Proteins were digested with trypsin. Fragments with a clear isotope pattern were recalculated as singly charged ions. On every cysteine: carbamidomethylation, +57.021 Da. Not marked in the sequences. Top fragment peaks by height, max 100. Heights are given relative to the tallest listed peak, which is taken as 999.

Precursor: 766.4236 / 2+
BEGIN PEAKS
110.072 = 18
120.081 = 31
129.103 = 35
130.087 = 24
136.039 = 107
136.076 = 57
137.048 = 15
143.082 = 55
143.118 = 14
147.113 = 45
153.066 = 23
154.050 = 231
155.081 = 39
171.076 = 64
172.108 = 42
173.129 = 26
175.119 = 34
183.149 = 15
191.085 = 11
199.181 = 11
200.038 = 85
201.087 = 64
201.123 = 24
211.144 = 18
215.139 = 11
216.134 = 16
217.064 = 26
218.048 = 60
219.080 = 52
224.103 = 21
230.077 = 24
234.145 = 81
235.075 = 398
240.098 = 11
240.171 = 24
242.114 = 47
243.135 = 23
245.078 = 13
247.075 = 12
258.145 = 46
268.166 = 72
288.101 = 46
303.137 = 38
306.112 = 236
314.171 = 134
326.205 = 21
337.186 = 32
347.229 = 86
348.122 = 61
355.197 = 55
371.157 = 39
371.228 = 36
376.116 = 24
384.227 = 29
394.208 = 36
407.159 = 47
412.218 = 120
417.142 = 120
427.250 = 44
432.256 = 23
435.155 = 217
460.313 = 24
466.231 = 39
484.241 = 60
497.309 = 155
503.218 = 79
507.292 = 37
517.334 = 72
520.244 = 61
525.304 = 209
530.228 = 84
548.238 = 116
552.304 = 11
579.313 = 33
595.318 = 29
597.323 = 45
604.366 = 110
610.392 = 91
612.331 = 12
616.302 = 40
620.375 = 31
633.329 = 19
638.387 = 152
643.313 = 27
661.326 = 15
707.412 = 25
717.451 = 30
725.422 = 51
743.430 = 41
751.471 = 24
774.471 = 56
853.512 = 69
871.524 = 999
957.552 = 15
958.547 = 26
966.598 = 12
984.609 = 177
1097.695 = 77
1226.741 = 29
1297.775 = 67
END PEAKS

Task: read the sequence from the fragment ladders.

Converting the precursor at m/z 766.4236 (2+) to neutral mass gives 1530.833 Da.

y ions read from the C-terminal end; the starting point is water plus a proton (19.018):
y1 147.113: +128.095 = K
y2 234.145: +87.032 = S
y3 347.229: +113.084 = L/I
y4 460.313: +113.084 = L/I
y5 517.334: +57.021 = G
y6 604.366: +87.032 = S
y7 717.451: +113.085 = L/I
y8 774.471: +57.020 = G
y9 871.524: +97.053 = P
y10 984.609: +113.085 = L/I
y11 1097.695: +113.086 = L/I
y12 1226.741: +129.046 = E
y13 1297.775: +71.034 = A
From the last y ion to the whole peptide (MH+): 234.06 = maybe M(+15.99) + S; order not shown

From the N-terminus, the b series, with one proton (1.007) as its origin:
b2 235.075: +234.068 = maybe M(+15.99) + S; order not shown
b3 306.112: +71.037 = A
b4 435.155: +129.043 = E
b5 548.238: +113.083 = L/I
b6 661.326: +113.088 = L/I

That gives <234.068>AELLPGLSGLLSK; these steps do not settle the rest. L is written for L/I.

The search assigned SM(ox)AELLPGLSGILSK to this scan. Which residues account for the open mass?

The gap of 234.068 is SM(ox), calculated 234.067.
Its calculated mass is 1530.833 Da, and the precursor gives 1530.833.

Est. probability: 0.99
Peaks accounted for:
m/z 129.103: y1-H2O
m/z 130.087: y1-NH3
m/z 147.113: y1
m/z 155.081: int(PG)
m/z 171.076: b2-CH4SO
m/z 173.129: int(LS-CO)
m/z 183.149: int(LP-CO)
m/z 191.085: int(M(ox)A-CO)
m/z 201.087: int(AE)
m/z 201.123: int(LS)
m/z 211.144: int(LP)
m/z 215.139: int(EL-CO)
m/z 216.134: y2-H2O
m/z 217.064: b2-H2O
m/z 219.080: int(M(ox)A)
m/z 234.145: y2
m/z 235.075: b2
m/z 242.114: b3-CH4SO
m/z 243.135: int(EL)
m/z 258.145: int(GLS)
m/z 268.166: int(LPG)
m/z 288.101: b3-H2O
m/z 306.112: b3
m/z 314.171: int(AEL)
m/z 347.229: y3
m/z 348.122: int(M(ox)AE)
m/z 355.197: int(PGLS)
m/z 371.157: b4-CH4SO
m/z 371.228: int(LSGI)
m/z 407.159: a4
m/z 412.218: int(PGLSG)
m/z 417.142: b4-H2O
m/z 435.155: b4
m/z 460.313: y4
m/z 484.241: b5-CH4SO
m/z 517.334: y5
m/z 520.244: a5
m/z 525.304: int(PGLSGI)
m/z 530.228: b5-H2O
m/z 548.238: b5
m/z 597.323: b6-CH4SO
m/z 604.366: y6
m/z 633.329: a6
m/z 643.313: b6-H2O
m/z 661.326: b6
m/z 717.451: y7
m/z 774.471: y8
m/z 853.512: y9-H2O
m/z 871.524: y9
m/z 966.598: y10-H2O
m/z 984.609: y10
m/z 1097.695: y11
m/z 1226.741: y12
m/z 1297.775: y13